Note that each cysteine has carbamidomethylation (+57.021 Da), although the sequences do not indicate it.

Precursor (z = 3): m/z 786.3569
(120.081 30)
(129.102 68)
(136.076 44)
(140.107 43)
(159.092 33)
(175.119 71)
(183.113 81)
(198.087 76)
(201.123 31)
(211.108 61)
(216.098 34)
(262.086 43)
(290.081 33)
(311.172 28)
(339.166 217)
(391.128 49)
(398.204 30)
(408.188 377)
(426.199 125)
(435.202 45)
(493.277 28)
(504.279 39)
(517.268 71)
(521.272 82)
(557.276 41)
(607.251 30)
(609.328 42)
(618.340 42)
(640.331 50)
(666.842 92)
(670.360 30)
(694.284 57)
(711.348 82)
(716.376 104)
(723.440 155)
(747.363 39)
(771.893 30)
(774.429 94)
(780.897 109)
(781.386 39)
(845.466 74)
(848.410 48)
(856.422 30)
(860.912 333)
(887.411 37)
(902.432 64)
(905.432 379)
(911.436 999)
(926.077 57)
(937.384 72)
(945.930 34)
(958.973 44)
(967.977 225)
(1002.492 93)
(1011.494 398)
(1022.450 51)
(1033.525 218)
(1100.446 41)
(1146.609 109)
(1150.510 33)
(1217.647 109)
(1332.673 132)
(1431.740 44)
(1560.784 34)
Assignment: LTESPCALVASQYGWSGN[Deamidated]MER - tentative, 50% / something unlisted - tentative, 50%
Precursor neutral mass: 2356.049 Da
What each peak is: y_8 at 937.384, y_1 at 175.119, y_6 at 694.284, y_3 at 435.202, imm. Y at 136.076, y_9 at 1100.446, imm. W at 159.092, y_5 at 607.251

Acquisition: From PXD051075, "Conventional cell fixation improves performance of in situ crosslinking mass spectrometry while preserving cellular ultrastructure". Organisms in this study: Escherichia coli and Homo sapiens. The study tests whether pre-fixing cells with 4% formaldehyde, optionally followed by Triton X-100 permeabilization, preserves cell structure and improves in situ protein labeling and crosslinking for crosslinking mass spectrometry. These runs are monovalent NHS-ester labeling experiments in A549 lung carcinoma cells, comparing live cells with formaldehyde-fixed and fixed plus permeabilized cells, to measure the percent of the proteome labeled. Recorded for this sample: strain: A549; material: cells; treatment: 4% formaldehyde fixation; dose: 1 mM labeling reagent; time: 30 min labeling; medium: Ham's F-12K with 10% FBS. The protein sample was treated with trypsin for digestion. Instrument = Orbitrap Eclipse; fragmentation = HCD.